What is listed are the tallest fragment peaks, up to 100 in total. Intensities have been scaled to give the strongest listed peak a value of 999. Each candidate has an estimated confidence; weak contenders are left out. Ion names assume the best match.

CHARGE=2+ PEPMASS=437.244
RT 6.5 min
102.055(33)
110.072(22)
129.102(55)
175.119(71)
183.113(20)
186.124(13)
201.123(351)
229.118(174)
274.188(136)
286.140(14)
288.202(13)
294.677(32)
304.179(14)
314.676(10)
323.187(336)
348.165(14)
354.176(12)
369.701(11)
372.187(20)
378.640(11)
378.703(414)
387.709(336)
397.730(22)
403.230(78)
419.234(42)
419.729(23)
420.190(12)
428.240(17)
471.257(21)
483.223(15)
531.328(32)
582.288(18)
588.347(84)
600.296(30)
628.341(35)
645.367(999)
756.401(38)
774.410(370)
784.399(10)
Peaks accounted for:
mz,ion
175.119,y1
274.188,y2
403.230,y3
531.328,y4
588.347,y5
294.677,y5++
645.367,y6
323.187,y6++
774.410,y7
387.709,y7++
229.118,b2
286.140,b3
471.257,b5
600.296,b6
628.341,y6-NH3
314.676,y6-NH3++
756.401,y7-H2O
378.703,y7-H2O++
582.288,b6-H2O
201.123,a2
428.240,prec-H2O++
186.124,int. GK
372.187,int. EGGK
102.055,imm. E
Peptide candidates:
1. VEGGKEVR	99%
PTMs: none
Elemental formula: C36H64N12O13
Matched intensity: 93%
Bond coverage: 7 of 7
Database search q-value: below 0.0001
Protein: Tyrosine--tRNA ligase (Amuc_0140, B2ULU0)
Protein positions: 155-162
Organism: Akkermansia muciniphila

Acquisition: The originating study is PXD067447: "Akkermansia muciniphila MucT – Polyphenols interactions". The specimen is from Akkermansia muciniphila ATCC BAA-835. Sample details: strain: MucT (ATCC BAA-835); material: cells; medium: basal medium; treatment: vehicle control; time: 21 h. Proteins were digested with trypsin. Run on Orbitrap Exploris 480, fragmented with HCD.